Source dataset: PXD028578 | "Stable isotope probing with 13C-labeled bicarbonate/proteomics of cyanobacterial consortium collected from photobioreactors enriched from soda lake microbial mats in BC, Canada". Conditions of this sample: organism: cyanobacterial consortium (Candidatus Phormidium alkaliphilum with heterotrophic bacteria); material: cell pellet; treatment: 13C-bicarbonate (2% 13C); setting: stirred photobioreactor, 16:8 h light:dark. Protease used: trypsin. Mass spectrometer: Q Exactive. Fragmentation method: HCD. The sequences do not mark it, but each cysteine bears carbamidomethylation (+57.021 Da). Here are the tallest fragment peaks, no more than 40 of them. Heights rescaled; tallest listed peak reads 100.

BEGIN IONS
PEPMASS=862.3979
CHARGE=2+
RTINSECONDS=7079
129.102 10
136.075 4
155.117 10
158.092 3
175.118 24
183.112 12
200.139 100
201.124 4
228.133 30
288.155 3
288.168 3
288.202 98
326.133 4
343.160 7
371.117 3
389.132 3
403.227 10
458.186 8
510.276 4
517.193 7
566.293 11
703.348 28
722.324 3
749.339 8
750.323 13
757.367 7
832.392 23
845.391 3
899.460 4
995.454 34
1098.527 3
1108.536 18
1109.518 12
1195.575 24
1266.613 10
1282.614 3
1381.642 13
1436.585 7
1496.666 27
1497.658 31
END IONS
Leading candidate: NIDDASLYEHYDLR - 0.99
Mods: none
Calculated mass: 1722.7849 Da
Mass error: -2.1 ppm
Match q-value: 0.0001
Observed mass: 1722.781 Da
Peaks accounted for: 136.08 = Y immonium | 158.09 = y1-NH3 | 175.12 = y1 | 183.11 = int. SL-H2O | 200.14 = a2 | 201.12 = int. SL | 228.13 = b2 | 288.20 = y2 | 326.13 = b3-NH3 | 343.16 = b3 | 389.13 = int. DDAS | 403.23 = y3 | 458.19 = b4 | 566.29 = y4 | 703.35 = y5 | 832.39 = y6 | 995.45 = y7 | 1108.54 = y8 | 1195.58 = y9 | 1266.61 = y10 | 1381.64 = y11 | 1436.59 = b12 | 1496.67 = y12 | 1497.66 = y12 M+1